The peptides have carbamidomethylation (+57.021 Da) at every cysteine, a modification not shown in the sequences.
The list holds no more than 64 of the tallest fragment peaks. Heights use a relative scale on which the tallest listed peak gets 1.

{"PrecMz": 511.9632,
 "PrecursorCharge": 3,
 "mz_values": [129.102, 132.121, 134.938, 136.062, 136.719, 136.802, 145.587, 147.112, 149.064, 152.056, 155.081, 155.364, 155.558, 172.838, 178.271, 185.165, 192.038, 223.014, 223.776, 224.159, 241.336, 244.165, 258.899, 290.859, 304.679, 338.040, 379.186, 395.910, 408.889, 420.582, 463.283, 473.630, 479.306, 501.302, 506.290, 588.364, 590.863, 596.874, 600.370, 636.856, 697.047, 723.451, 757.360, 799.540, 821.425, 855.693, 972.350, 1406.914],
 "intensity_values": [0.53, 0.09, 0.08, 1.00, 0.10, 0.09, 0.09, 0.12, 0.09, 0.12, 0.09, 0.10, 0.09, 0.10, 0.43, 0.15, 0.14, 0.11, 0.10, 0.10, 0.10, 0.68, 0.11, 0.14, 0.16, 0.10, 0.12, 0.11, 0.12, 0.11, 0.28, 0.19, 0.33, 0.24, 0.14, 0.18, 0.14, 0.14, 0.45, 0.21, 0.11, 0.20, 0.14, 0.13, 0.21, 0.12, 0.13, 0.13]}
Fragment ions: y2 = 244.165 | b2(2+) = 129.102 | y5 = 600.370 | prec-H3PO4(3+) = 479.306 | y4 = 501.302 | b7 = 821.425 | b11-H2O(2+) = 636.856 | b7-H3PO4 = 723.451 | b11-H3PO4(2+) = 596.874 | prec-NH3(3+) = 506.290 | y1 = 147.112
Interpretation: KKS[+79.9663]LVANIVKEPK
How sure: almost certain, 99%
Competing matches: n/a
Elemental formula: C66H121N18O21P; Precursor mass error: -0.9 ppm; Matched intensity: 36%; Precursor neutral mass: 1532.868 Da

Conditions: Organisms in this study: Saccharomyces cerevisiae and Homo sapiens. Recorded for this sample: extract: phosphopeptides (Fe(III)-IMAC enrichment). Data acquired on Orbitrap Fusion Lumos.